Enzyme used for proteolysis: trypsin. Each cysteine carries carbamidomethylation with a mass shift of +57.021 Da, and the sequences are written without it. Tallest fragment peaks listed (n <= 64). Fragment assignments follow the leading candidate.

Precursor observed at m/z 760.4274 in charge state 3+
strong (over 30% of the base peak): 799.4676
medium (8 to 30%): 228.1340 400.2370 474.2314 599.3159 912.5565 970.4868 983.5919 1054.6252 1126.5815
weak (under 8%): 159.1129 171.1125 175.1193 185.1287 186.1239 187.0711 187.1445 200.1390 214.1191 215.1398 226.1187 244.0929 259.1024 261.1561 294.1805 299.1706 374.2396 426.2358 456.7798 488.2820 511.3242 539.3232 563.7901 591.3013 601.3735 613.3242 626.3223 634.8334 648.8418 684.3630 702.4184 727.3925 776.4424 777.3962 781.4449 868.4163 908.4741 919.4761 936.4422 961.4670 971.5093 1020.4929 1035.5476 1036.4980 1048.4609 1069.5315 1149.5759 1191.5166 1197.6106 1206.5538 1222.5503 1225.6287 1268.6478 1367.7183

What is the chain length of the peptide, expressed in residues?
Number of residues: 23.

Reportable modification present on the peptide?
No, none to report.

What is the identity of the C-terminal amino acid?
Lysine [K].

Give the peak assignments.
261.1561  y3
374.2396  y4
488.2820  y5
601.3735  y6
702.4184  y7
799.4676  y8
400.2370  y8 2+
912.5565  y9
456.7798  y9 2+
983.5919  y10
1054.6252  y11
727.3925  b7
970.4868  b9
1126.5815  b11
563.7901  b11 2+
1225.6287  b12
613.3242  b12 2+
648.8418  b13 2+
1367.7183  b14
684.3630  b14 2+
186.1239  y2-H2O
171.1125  LG internal
185.1287  AL internal
187.0711  GE internal
187.1445  TI-CO internal
200.1390  IN-CO internal
214.1191  NV internal
215.1398  TI internal
228.1340  IN internal
244.0929  EN internal
299.1706  GVAA internal
426.2358  PTIN internal
539.3232  PTINI internal

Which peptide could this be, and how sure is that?
VKEALGEENVGVAALPTINIGGK
Posterior probability: 99%